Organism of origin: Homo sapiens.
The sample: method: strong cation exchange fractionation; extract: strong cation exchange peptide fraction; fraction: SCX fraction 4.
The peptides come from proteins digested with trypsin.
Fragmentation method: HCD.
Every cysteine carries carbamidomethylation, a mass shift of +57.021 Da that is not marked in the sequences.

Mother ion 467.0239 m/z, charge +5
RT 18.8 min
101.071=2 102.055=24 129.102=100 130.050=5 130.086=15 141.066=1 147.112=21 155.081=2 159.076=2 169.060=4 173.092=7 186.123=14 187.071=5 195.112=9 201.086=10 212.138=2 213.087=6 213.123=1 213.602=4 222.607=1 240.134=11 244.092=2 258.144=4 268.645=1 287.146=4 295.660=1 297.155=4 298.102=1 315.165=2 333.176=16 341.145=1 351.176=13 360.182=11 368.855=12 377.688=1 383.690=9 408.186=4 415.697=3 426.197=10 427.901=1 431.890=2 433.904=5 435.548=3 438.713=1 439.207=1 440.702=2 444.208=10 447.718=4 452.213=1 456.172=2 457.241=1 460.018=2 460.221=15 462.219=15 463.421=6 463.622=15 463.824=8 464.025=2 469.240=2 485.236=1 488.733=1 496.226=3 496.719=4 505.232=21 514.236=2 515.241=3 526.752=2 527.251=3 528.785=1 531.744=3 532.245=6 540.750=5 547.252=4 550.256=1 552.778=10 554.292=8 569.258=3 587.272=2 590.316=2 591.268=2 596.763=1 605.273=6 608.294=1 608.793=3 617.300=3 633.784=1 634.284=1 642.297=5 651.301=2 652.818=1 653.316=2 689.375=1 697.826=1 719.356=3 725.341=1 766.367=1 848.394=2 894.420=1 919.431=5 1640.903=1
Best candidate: EGKEKPDQDAEGKAEEKEGEK (very high)
Mods: none; Molecular formula: C95H155N27O41; Monoisotopic mass: 2330.0874 Da; Organism: Homo sapiens
Fragment annotation: 147.112 is y1; 333.176 is y3; 462.219 is y4; 590.316 is y5; 295.660 is y5 2+; 719.356 is y6; 360.182 is y6 2+; 848.394 is y7; 919.431 is y8; 460.221 is y8 2+; 552.778 is y10 2+; 368.855 is y10 3+; 617.300 is y11 2+; 652.818 is y12 2+; 435.548 is y12 3+; 587.272 is y16 3+; 187.071 is b2; 315.165 is b3; 444.208 is b4; 222.607 is b4 2+; 514.236 is b9 2+; 129.102 is y1-H2O; 130.086 is y1-NH3; 258.144 is y2-H2O; 287.146 is y5-NH3 2+; 351.176 is y6-H2O 2+; 415.697 is y7-H2O 2+; 608.294 is y11-H2O 2+; 169.060 is b2-H2O; 297.155 is b3-H2O; 426.197 is b4-H2O; 213.602 is b4-H2O 2+; 554.292 is b5-H2O; 766.367 is b7-H2O; 383.690 is b7-H2O 2+; 447.718 is b8-H2O 2+; 505.232 is b9-H2O 2+; 540.750 is b10-H2O 2+; 605.273 is b11-H2O 2+; 633.784 is b12-H2O 2+; 697.826 is b13-H2O 2+; 102.055 is a1; 159.076 is a2; 463.421 is prec-H2O 5+; 463.622 is prec-NH3 5+; 173.092 is internal-AE-CO; 186.123 is internal-GK; 201.086 is internal-AE; 213.087 is internal-PD; 244.092 is internal-DQ; 341.145 is internal-PDQ; 456.172 is internal-PDQD; 469.240 is internal-KPDQ; 101.071 is Q immonium; 463.824 is prec-NH3 5+ M+1; 464.025 is prec-NH3 5+ M+2; 634.284 is b12-H2O 2+ M+1; 653.316 is y12 2+ M+1